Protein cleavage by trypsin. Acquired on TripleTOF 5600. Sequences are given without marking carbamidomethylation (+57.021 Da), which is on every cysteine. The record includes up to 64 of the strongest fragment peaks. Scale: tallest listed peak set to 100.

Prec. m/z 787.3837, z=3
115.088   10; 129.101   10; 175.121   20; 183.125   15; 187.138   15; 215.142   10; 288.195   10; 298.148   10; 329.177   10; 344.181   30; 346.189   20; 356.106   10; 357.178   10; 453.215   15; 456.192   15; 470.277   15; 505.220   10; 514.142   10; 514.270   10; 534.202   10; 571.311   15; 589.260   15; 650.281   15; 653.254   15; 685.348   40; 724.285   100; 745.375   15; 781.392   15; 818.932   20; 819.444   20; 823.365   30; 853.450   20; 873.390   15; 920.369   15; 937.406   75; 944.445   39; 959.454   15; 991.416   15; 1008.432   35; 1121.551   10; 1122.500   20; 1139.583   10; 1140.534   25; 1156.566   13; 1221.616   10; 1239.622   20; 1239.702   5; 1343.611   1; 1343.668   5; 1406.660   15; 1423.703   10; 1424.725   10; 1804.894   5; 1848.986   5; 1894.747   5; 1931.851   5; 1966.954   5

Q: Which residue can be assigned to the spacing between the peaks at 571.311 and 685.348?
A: The residue mass of asparagine (N) is 114.043, which matches the gap of 114.037.

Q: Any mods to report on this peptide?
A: Yes, the peptide carries oxidation on M19.

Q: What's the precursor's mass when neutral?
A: First m/z − 1.00728, then × 3: 2359.129 Da.

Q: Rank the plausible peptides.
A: TIEVQNPATGEVLANVACM[Oxidation]GNR (firm, 99%)

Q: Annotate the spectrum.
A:
175.121 y(1) +R
346.189 y(3) +GN
653.254 y(5) +CM[Oxidation]
724.285 y(6) +A
823.365 y(7) +V
937.406 y(8) +N
1008.432 y(9) +A
1406.660 y(13)
959.454 y(18)(2+)
215.142 b(2) +TI
344.181 b(3) +E
571.311 b(5) +VQ
685.348 b(6) +N
853.450 b(8) +PA
1140.534 b(11) +TGE
1239.622 b(12) +V
920.369 y(8)-NH3
944.445 y(9)-CH4SO
991.416 y(9)-NH3
1121.551 y(21)-NH3(2+)
1221.616 b(12)-H2O
781.392 prec-H2O(3+)
357.178 internal EVQ